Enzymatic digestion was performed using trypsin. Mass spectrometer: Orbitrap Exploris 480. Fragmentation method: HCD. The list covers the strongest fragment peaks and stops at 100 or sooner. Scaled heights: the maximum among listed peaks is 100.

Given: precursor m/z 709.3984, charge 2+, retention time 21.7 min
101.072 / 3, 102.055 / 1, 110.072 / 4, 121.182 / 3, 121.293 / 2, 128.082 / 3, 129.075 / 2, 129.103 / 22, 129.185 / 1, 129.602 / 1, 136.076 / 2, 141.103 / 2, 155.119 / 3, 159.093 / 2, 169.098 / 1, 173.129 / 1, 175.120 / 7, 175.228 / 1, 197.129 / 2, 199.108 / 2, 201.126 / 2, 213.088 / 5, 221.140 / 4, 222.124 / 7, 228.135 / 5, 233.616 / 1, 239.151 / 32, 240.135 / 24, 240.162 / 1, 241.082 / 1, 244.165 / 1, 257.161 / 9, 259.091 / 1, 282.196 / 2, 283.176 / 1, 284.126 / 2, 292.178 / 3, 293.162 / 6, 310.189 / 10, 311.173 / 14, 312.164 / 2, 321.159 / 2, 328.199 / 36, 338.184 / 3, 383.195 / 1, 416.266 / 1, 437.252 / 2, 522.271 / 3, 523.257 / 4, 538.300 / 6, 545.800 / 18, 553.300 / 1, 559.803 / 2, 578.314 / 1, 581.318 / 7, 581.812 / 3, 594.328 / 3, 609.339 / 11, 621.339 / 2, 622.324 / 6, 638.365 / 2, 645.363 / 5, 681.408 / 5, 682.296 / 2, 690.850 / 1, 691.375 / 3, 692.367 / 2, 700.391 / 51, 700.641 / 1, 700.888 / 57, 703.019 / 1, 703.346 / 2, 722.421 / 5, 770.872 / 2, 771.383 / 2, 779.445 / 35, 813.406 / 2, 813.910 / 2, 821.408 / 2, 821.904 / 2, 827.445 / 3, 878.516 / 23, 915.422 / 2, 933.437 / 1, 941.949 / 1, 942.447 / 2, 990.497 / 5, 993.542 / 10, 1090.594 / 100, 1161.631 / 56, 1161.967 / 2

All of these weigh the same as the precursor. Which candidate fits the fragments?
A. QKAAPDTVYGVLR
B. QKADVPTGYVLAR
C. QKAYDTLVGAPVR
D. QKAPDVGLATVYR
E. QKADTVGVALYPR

(D)

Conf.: high
Ion assignments: y1 = 175.12; y2 = 338.18; y3 = 437.25; y4 = 538.30; y5 = 609.34; y6 = 722.42; y7 = 779.45; y8 = 878.52; y9 = 993.54; y10 = 1090.59; y10^2+ = 545.80; y11 = 1161.63; y11^2+ = 581.32; y12^2+ = 645.36; b2 = 257.16; b3 = 328.20; y2-17 = 321.16; b2-18 = 239.15; b2-17 = 240.14; b3-18 = 310.19; b3-17 = 311.17; b5-18 = 522.27; b5-17 = 523.26; b6-18 = 621.34; b6-17 = 622.32; a1 = 101.07; precursor-18^2+ = 700.39; precursor-17^2+ = 700.89; internal-AP-28 = 141.10; internal-AP = 169.10; internal-TV-28 = 173.13; internal-TV = 201.13; internal-PD = 213.09; internal-APD = 284.13; internal-APDV = 383.20; internal-PDVGLA = 553.30; immonium Y = 136.08